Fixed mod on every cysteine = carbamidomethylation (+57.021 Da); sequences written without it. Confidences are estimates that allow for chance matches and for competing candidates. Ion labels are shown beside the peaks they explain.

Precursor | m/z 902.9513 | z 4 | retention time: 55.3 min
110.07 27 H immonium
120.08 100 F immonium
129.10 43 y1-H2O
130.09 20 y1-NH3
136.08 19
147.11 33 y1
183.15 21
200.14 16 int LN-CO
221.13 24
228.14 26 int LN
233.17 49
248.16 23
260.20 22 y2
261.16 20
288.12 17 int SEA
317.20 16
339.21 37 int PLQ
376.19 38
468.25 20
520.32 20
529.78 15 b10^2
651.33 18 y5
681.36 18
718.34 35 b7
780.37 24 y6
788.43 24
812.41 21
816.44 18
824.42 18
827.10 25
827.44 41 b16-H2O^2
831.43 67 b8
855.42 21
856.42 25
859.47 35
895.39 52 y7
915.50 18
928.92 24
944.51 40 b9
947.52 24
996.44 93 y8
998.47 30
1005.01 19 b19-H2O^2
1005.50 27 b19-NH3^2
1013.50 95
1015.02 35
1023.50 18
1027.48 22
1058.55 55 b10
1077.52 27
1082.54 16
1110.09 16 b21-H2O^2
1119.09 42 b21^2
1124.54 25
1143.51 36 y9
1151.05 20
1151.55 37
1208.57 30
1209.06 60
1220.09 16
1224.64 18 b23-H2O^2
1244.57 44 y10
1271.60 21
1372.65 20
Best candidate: KSSQSEALLNITNN[Deamidated]GIHFAPLQTFTDEEMMIK
Chance of being right: 55%
Other possibilities: KSSQSEALLNITNNGIHFAPLQTFTDEEMMIK with an M+1 precursor (prob. 20%); KSSQSEALLNITN[Deamidated]NGIHFAPLQTFTDEEMMIK (prob. 10%)
Protein: Short/branched chain specific acyl-CoA dehydrogenase, mitochondrial (ACADSB, P45954)
Location: 34-65
Species: Homo sapiens

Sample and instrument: Sampled organism(s): Homo sapiens. Fragmentation: HCD.